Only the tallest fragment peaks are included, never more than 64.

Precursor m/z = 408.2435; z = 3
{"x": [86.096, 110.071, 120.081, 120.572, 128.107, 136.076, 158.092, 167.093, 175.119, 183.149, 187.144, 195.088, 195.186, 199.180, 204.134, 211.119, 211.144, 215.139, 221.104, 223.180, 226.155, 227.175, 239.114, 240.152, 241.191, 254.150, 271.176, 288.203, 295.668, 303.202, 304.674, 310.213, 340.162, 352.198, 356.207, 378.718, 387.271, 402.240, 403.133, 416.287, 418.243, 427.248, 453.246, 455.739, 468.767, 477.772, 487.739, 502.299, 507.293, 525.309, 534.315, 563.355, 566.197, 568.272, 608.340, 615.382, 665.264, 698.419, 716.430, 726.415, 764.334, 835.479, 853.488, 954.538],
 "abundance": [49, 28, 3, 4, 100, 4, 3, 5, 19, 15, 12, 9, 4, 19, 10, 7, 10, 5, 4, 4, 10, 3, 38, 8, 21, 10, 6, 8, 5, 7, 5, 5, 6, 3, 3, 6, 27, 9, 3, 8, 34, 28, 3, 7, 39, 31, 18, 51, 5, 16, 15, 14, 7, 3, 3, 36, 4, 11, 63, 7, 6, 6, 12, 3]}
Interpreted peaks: 128.107 -> a1; 716.430 -> y6; 502.299 -> y4; 86.096 -> imm L/I; 468.767 -> y8-H2O²⁺; 239.114 -> internal TH; 615.382 -> y5; 418.243 -> y7-H2O²⁺; 477.772 -> y8²⁺; 427.248 -> y7²⁺; 110.071 -> imm H; 387.271 -> y3; 241.191 -> a2; 175.119 -> y1; 525.309 -> y9-H2O²⁺; 534.315 -> y9²⁺; 187.144 -> internal IT-CO; 853.488 -> y7; 698.419 -> y6-H2O; 254.150 -> b4²⁺; 402.240 -> prec-H2O³⁺; 288.203 -> y2; 211.119 -> internal TH-CO; 340.162 -> internal THT; 835.479 -> y7-H2O; 271.176 -> y2-NH3; 507.293 -> b4; 304.674 -> b5²⁺; 215.139 -> internal IT; 295.668 -> b5-H2O²⁺; 221.104 -> internal TH-H2O; 352.198 -> internal ITH; 608.340 -> b5; 954.538 -> y8; 453.246 -> internal ITHT; 158.092 -> y1-NH3
Suggested sequence: (+42.01)-LITHTLDVIR (probable)
Chemical formula: C55H95N15O16; Intensity explained: 78%; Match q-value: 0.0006; Observed mass: 1221.709 Da; Stretches of unproven order: none

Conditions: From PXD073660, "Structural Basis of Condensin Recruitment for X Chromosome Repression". Biological source: Caenorhabditis elegans. The sample: treatment: BS3 cross-linking; dose: 0.5 mM BS3; extract: in-gel trypsin digest of cross-linked bands. Peptides were generated by digestion with trypsin. What were the spectra measured on? Orbitrap Ascend.